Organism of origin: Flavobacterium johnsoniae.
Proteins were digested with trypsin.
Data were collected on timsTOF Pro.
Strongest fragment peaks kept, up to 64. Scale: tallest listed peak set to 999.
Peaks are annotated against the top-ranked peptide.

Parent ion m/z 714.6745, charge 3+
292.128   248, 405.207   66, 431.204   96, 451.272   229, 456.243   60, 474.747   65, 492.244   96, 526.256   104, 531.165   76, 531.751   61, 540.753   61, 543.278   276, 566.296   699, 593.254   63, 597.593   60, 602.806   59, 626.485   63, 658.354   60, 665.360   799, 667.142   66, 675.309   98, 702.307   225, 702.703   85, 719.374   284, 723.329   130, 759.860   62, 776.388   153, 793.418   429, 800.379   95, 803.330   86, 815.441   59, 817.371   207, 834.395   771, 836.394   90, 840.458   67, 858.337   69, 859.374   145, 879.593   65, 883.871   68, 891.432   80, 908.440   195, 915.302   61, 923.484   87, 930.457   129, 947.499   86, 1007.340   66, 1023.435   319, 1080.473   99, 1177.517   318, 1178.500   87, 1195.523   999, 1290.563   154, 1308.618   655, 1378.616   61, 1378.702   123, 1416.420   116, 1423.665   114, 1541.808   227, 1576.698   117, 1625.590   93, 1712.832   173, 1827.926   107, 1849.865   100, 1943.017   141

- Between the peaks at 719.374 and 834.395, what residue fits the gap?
  The peaks are 115.021 apart, matching aspartate (D) with residue mass 115.027.

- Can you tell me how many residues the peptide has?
  The peptide has 18 residues.

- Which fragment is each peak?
  292.128 -> b2, 405.207 -> b3, 451.272 -> y3, 456.243 -> internal NLDL, 492.244 -> b4, 531.751 -> y9-H2O²⁺, 540.753 -> y9²⁺, 566.296 -> y4, 665.360 -> y5, 719.374 -> b6, 759.860 -> y13-H2O²⁺, 776.388 -> y6-NH3, 793.418 -> y6, 817.371 -> b7-NH3, 834.395 -> b7, 891.432 -> y7-NH3, 908.440 -> y7, 930.457 -> b8-NH3, 947.499 -> b8, 1177.517 -> y10-H2O, 1178.500 -> y10-NH3, 1195.523 -> y10, 1308.618 -> y11, 1576.698 -> b14

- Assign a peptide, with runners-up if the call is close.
  YQISNLDLN[Deamidated]GDDQVDYLR
Certainty: 98%

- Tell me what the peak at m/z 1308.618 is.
  The identity of the m/z 1308.618 peak is y11: the last 11 residues (LNGDDQVDYLR), charge 1+.